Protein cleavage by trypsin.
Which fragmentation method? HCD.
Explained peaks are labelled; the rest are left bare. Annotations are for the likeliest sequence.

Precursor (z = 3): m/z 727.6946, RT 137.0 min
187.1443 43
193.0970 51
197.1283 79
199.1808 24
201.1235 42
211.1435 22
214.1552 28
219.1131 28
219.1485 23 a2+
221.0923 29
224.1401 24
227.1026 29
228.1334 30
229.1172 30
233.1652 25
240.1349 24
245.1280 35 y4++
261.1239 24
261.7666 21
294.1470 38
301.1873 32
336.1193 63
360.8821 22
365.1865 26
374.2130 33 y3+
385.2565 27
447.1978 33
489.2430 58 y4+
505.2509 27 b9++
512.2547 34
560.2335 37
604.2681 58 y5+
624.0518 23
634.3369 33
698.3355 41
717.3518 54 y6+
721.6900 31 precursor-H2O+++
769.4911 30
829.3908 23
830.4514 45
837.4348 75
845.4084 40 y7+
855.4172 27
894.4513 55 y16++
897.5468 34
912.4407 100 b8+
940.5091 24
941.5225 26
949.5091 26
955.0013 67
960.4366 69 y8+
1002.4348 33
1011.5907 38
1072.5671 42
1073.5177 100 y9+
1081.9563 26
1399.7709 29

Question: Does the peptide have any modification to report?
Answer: Yes, the peptide carries oxidation on M3.

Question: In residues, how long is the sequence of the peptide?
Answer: The peptide is 19 residues long.

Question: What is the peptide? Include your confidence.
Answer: {"VFM[Oxidation]PHLGNPVLDQLDDQAR": "confident"}

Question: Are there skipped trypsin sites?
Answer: No site was missed.

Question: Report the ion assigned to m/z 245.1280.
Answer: The ion y4++ accounts for m/z 245.1280: the last 4 residues (DQAR), charge 2+.